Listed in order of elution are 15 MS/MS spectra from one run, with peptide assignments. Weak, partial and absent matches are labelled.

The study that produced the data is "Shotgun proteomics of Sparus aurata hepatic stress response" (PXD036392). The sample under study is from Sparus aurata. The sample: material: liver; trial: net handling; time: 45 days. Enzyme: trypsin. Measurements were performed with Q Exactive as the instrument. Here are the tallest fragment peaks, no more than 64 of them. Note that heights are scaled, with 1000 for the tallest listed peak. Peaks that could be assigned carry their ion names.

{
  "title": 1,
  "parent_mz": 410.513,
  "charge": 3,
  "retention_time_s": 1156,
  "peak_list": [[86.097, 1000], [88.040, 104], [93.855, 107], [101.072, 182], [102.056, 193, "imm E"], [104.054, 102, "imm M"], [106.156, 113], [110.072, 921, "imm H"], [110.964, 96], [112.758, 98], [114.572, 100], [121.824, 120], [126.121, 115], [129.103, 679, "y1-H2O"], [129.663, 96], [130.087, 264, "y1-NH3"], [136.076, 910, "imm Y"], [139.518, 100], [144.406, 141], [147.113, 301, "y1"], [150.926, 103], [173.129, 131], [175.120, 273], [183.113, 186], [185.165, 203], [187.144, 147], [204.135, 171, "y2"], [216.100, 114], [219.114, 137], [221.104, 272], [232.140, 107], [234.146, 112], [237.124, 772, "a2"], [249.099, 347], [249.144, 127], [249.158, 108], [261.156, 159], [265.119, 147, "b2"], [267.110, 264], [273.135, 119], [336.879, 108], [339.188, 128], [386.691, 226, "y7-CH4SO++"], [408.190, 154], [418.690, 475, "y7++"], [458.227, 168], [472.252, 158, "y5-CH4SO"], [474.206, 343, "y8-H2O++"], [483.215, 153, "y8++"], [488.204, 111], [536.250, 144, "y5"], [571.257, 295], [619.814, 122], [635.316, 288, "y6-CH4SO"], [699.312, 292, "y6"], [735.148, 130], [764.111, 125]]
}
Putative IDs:
  TYEHYNAM(ox)GK, 0.99
Modified residues: oxidation on M8
Molecular formula: C53H76N14O18S
Calculated mass: 1228.5183 Da
Matched intensity: 50%
Cleavages seen: 6 of 9
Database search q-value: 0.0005
Protein: NADPH--cytochrome P450 reductase (POR, A0A671WTI9)
Residues whose order the peaks leave open: T1-Y2, N6-M8

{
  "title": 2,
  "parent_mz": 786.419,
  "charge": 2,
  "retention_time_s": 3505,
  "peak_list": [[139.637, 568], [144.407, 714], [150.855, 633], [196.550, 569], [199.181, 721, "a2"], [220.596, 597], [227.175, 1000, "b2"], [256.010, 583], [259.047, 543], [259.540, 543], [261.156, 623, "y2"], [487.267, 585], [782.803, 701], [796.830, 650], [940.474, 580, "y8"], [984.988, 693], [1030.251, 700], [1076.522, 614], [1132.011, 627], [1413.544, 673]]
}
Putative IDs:
  LLLEYTGTKYENK, 0.90
Modified residues: none
Molecular formula: C72H114N16O23
Calculated mass: 1570.8243 Da
Matched intensity: 23%
Cleavages seen: 3 of 12
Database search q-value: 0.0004
Protein: glutathione transferase (GSTM3, A0A671TME4)
Residues whose order the peaks leave open: L3-Y5, T6-E11, N12-K13

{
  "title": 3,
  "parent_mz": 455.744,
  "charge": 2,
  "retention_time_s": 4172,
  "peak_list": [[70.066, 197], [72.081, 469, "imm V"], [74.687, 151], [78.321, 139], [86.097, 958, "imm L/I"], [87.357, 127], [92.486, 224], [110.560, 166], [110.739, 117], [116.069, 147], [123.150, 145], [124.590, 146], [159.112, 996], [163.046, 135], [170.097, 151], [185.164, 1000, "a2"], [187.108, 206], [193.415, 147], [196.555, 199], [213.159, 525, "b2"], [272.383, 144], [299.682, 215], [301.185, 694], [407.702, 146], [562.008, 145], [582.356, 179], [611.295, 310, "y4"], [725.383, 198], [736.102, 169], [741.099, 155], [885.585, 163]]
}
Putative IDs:
  IVSC(cam)YLR, 0.75

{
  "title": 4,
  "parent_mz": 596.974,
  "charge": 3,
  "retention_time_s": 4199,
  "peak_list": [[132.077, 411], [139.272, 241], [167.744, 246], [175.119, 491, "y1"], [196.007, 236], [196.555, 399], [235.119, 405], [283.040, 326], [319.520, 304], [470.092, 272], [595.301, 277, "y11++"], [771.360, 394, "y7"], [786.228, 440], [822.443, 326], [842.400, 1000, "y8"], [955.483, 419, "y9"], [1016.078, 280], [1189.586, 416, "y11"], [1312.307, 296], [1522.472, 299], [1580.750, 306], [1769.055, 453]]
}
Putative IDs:
  NC(cam)VILPHIASASYSTR, 0.90
Modified residues: carbamidomethylation on C2
Molecular formula: C77H125N23O24S
Calculated mass: 1787.8989 Da
Matched intensity: 36%
Cleavages seen: 5 of 15
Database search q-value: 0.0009
Protein: Glyoxylate reductase/hydroxypyruvate reductase (grhprb, A0A671UIE2)
Residues whose order the peaks leave open: N1-L5, P6-H7, S10-T15

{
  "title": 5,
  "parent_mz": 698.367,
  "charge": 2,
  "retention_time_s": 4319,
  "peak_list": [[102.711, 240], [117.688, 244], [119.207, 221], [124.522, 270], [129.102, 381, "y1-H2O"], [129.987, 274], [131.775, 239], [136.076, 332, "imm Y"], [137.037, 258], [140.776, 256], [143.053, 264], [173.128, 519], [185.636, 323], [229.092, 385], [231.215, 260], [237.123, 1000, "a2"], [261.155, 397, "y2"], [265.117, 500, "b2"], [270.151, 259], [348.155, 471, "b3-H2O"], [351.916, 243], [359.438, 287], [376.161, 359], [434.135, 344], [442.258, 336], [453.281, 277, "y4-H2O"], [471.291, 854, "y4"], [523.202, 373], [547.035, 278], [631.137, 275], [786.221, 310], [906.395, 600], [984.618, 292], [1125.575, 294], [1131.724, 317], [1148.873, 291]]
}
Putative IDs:
  TYTVANQFPLNK, 0.90
Modified residues: none
Molecular formula: C64H98N16O19
Calculated mass: 1394.7194 Da
Matched intensity: 33%
Cleavages seen: 3 of 11
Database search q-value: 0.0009
Protein: Elongation factor 1-beta (FARSB, A0A671XBF5)
Residues whose order the peaks leave open: T1-Y2, T3-F8, P9-L10, N11-K12

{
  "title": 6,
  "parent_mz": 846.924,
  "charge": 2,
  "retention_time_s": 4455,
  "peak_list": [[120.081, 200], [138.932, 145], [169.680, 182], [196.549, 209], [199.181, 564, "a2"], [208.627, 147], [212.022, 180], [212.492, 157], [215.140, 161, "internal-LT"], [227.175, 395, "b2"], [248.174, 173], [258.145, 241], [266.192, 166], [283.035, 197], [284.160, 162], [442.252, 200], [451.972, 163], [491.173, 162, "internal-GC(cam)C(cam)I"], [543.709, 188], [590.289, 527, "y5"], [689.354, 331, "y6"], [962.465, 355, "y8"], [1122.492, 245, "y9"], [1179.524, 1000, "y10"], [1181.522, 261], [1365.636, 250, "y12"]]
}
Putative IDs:
  ILTSVGC(cam)C(cam)IVGQTER, 0.99
Modified residues: carbamidomethylation on C7 and carbamidomethylation on C8
Molecular formula: C69H121N21O24S2
Calculated mass: 1691.8335 Da
Matched intensity: 57%
Cleavages seen: 7 of 14
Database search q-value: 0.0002
Protein: Thymidine phosphorylase (TYMP, A0A671W9R7)
Residues whose order the peaks leave open: S4-V5, C8-I9, G11-R15

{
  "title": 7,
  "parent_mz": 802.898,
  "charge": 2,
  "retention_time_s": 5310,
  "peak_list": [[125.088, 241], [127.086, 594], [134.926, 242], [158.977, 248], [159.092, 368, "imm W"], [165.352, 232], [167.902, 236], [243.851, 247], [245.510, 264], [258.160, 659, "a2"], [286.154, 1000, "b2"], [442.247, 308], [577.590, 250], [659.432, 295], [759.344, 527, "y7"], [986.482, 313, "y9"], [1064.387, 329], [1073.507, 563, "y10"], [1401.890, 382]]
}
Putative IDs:
  VWFVSNIDGTHMAK, 0.90
Modified residues: none
Molecular formula: C73H109N19O20S
Calculated mass: 1603.7817 Da
Matched intensity: 47%
Cleavages seen: 4 of 13
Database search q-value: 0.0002
Protein: Glucose-6-phosphate isomerase (GPI, A0A671TJT3)
Residues whose order the peaks leave open: V1-W2, F3-V4, N6-I7, D8-K14

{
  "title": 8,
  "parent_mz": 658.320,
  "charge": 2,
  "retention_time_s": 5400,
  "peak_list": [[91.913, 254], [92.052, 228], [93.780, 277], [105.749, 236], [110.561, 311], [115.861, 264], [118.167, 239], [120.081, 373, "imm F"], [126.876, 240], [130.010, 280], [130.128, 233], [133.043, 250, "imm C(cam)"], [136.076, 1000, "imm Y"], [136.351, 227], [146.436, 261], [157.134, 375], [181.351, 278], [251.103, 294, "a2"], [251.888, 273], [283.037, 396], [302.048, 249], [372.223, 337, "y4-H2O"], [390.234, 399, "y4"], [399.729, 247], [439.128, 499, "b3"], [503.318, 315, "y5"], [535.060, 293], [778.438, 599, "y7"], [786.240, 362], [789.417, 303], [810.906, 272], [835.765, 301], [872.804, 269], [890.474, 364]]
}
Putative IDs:
  YDC(cam)VFQLSGVK, 0.90
Modified residues: carbamidomethylation on C3
Molecular formula: C59H90N14O18S
Calculated mass: 1314.6278 Da
Matched intensity: 37%
Cleavages seen: 4 of 10
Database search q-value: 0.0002
Residues whose order the peaks leave open: Y1-C3, F5-Q6, S8-K11

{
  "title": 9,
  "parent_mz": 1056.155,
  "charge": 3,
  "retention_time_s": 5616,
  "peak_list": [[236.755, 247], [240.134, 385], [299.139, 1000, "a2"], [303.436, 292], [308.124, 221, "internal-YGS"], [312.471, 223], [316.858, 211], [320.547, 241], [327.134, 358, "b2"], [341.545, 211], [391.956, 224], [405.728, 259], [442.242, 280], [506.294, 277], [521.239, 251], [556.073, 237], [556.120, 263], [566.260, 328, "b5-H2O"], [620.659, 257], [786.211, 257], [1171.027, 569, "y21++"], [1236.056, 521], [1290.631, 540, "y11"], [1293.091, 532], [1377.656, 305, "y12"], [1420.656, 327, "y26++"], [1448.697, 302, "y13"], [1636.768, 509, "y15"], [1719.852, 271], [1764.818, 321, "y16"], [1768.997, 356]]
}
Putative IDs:
  YYGSLLESTC(cam)DLQTSASSC(cam)SVSC(cam)RPLPK, 0.90
Modified residues: carbamidomethylation on C10, carbamidomethylation on C19 and carbamidomethylation on C23
Molecular formula: C132H212N36O48S3
Calculated mass: 3165.4417 Da
Matched intensity: 45%
Cleavages seen: 7 of 27
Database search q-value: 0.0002
Protein: Arsenite methyltransferase (zgc:153372, A0A671XKW9)
Residues whose order the peaks leave open: G3-E7, S8-L12, T14-S15, S18-K28

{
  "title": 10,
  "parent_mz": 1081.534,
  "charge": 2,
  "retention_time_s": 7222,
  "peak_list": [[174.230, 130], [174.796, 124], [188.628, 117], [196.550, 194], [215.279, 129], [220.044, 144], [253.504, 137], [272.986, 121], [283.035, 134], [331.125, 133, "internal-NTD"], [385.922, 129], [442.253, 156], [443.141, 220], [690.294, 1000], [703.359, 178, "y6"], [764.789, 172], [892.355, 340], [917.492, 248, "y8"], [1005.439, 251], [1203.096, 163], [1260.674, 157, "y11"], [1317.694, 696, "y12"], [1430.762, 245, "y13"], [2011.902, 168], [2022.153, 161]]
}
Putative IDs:
  WNTDNTLGTEITIEDQLAK, 0.90
Modified residues: none
Molecular formula: C93H148N24O35
Calculated mass: 2161.0539 Da
Matched intensity: 29%
Cleavages seen: 5 of 18
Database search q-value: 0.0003
Protein: Non-selective voltage-gated ion channel VDAC1 (VDAC1, A0A671XVB5)
Residues whose order the peaks leave open: W1-T6, T9-I11, T12-I13, E14-K19

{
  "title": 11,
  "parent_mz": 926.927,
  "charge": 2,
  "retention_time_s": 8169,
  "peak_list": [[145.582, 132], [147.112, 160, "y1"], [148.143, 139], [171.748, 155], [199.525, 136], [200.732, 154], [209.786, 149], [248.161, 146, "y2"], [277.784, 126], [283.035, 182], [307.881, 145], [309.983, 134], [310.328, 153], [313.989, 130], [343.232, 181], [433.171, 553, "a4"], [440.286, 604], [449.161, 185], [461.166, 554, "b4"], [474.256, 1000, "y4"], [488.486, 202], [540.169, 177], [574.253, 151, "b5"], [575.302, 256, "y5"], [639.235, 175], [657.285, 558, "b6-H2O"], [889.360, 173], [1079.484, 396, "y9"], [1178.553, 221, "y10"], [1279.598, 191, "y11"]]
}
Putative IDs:
  (pyro)-QSDFLTVC(cam)C(cam)ALTPETK, 0.99
Modified residues: cyclisation to pyroglutamate on the N-terminus, carbamidomethylation on C8 and carbamidomethylation on C9
Molecular formula: C79H125N19O28S2
Calculated mass: 1851.8383 Da
Matched intensity: 55%
Cleavages seen: 8 of 15
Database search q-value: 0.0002
Protein: Glyoxylate reductase/hydroxypyruvate reductase (grhprb, A0A671UDP4)
Residues whose order the peaks leave open: Q1-F4, C8-L11, P13-E14

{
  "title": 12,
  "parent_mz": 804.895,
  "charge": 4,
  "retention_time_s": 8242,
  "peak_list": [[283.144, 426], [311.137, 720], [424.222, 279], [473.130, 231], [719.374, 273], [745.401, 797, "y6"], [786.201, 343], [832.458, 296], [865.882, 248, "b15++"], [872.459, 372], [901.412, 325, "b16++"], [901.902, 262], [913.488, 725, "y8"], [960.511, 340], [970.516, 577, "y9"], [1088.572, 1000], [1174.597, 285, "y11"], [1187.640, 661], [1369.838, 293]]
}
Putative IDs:
  LTGDREWDHTVGFDTALQGFGPAPLC(cam)SLR, 0.60

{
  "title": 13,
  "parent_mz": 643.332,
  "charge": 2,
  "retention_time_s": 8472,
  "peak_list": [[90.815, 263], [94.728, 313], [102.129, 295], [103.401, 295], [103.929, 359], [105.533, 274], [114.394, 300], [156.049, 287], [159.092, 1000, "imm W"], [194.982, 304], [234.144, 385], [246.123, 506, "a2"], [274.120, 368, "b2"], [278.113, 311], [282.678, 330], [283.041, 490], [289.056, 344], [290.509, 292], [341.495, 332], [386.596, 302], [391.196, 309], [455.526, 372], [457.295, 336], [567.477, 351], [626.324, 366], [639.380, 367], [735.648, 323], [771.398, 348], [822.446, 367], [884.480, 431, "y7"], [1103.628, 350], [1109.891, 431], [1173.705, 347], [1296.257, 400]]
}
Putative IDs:
  WSQAIYVYQK, 0.60

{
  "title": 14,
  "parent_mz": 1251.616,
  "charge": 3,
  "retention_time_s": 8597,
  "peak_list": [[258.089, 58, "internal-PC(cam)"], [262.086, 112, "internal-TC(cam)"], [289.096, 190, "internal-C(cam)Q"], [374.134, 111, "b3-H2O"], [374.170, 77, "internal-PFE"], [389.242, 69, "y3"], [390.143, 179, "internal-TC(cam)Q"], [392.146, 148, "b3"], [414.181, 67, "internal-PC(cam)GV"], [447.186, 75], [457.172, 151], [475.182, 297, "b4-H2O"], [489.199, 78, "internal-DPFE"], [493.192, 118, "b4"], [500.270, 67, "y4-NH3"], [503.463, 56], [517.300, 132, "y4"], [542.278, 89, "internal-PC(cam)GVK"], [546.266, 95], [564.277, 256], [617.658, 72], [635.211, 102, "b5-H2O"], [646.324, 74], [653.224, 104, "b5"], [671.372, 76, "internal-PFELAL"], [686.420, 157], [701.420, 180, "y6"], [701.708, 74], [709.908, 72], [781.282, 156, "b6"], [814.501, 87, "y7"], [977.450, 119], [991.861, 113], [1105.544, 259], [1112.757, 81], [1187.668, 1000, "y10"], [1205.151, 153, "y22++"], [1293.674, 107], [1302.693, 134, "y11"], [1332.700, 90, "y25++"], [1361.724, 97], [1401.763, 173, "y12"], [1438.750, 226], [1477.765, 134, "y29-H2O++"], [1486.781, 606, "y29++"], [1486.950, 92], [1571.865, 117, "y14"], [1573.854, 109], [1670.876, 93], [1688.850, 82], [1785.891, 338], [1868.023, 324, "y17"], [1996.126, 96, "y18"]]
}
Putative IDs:
  EDFTC(cam)QPPGGPSAPC(cam)GVKPQAGIVDPFELALQLEK, 0.90
Modified residues: carbamidomethylation on C5 and carbamidomethylation on C15
Molecular formula: C166H258N42O53S2
Calculated mass: 3751.8226 Da
Matched intensity: 66%
Cleavages seen: 16 of 34
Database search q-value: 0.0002
Protein: Arsenite methyltransferase (AS3MT, A0A671TYC6)
Residues whose order the peaks leave open: E1-F3, P7-G10, P11-A13, P14-V17, P19-A21, G22-I23, P26-E28, A30-L31, L33-K35

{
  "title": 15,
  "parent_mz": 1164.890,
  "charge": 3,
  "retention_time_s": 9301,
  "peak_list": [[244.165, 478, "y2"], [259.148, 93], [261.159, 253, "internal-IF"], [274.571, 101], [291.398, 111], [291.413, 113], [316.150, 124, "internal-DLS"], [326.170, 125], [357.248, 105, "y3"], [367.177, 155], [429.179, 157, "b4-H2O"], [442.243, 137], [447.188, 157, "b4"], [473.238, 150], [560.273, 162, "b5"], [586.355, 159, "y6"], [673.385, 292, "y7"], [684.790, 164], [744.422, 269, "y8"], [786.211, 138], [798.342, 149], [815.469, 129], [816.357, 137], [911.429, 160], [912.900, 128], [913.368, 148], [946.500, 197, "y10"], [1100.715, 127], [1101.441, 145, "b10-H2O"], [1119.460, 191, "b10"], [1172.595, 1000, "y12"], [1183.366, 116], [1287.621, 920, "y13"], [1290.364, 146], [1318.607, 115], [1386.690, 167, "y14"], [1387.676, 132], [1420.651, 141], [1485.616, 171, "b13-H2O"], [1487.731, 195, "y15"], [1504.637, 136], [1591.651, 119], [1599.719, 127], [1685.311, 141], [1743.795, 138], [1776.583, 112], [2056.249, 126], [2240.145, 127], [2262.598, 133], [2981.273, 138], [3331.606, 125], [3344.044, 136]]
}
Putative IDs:
  SMIDLSDNENPWTIFLETVDPEMAASGATLPK, 0.90
Modified residues: none
Molecular formula: C153H238N36O53S2
Calculated mass: 3491.6476 Da
Matched intensity: 53%
Cleavages seen: 13 of 31
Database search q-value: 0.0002
Protein: Ubiquitin carboxyl-terminal hydrolase 7 (USP7, A0A671XK44)
Residues whose order the peaks leave open: S1-D4, S6-N10, P11-E17, P21-E22, M23-A24, G27-T29, P31-K32